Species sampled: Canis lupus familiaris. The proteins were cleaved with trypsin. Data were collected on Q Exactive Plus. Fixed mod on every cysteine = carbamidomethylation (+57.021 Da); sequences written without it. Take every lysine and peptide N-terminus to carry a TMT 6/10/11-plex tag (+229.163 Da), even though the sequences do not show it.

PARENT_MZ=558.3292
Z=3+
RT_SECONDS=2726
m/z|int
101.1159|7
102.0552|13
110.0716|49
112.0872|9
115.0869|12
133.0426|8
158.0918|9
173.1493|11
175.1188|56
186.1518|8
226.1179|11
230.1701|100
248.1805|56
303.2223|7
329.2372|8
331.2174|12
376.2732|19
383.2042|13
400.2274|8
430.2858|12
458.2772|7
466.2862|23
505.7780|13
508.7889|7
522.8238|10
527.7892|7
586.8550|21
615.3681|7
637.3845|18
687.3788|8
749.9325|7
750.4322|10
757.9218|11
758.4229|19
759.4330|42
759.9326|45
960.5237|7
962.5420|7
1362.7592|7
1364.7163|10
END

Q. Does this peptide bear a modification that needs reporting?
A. None to report.

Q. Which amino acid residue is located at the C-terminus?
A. R (arginine).

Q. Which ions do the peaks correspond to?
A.
175.1188  y1 +R
400.2274  y3 +PQ
331.2174  b1 +T
466.2862  b4++ +NKE
522.8238  b5++ +L
586.8550  b6++ +Q
637.3845  b7++ +T
749.9325  b9++ +PQ
158.0918  y1-NH3
383.2042  y3-NH3
303.2223  a1
102.0552  E immonium
112.0872  R-NH3 immonium
230.1701  tag ion
750.4322  b9++ isotope

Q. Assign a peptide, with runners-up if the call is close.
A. TNKELQTPQR - 0.99

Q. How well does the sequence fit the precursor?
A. The calculated m/z is 558.3297, so the error is -1.0 ppm.

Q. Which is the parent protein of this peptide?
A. Complement C3 (C3, A0A8C0NYP3), residues 696 to 705.

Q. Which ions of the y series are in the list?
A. y1 and y3.